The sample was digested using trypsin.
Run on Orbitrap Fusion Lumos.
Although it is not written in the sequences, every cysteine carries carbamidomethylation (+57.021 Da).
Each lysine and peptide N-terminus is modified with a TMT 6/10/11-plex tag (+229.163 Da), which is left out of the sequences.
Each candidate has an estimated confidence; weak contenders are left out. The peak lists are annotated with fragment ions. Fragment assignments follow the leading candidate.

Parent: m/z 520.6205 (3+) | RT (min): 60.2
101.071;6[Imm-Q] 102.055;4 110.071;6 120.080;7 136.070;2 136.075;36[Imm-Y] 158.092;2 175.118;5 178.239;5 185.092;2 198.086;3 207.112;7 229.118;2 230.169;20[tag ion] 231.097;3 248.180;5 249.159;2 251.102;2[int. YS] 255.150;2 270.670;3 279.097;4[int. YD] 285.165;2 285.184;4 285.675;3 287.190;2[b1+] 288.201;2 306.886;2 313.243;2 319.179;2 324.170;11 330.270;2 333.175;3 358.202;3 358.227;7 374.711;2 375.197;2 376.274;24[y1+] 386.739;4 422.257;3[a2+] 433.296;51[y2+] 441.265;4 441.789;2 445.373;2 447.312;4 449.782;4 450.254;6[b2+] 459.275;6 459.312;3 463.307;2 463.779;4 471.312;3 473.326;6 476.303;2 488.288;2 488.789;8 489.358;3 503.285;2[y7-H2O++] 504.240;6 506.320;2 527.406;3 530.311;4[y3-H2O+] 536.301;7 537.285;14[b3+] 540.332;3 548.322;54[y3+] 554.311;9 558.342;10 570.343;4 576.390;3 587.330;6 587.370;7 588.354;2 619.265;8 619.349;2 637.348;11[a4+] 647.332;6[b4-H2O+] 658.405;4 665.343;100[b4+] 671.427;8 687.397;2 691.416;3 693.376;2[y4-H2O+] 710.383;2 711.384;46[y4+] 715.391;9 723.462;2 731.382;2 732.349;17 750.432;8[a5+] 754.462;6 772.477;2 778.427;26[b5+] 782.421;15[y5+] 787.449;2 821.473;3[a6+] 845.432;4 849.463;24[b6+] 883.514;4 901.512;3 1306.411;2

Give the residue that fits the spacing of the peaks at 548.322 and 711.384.
Taking the difference yields 163.062, in agreement with tyrosine (Y), residue mass 163.063.

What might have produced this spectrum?
GYSQLAYDGK (99%)

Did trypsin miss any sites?
Zero missed sites.

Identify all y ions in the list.
y1, y2, y3, y4 and y5.

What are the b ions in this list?
b1, b2, b3, b4, b5 and b6.

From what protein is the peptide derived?
MHC class I antigen (FLA-E, A0A516V1D3), residues 136 to 145 (not unique: other genes encoding it, 1).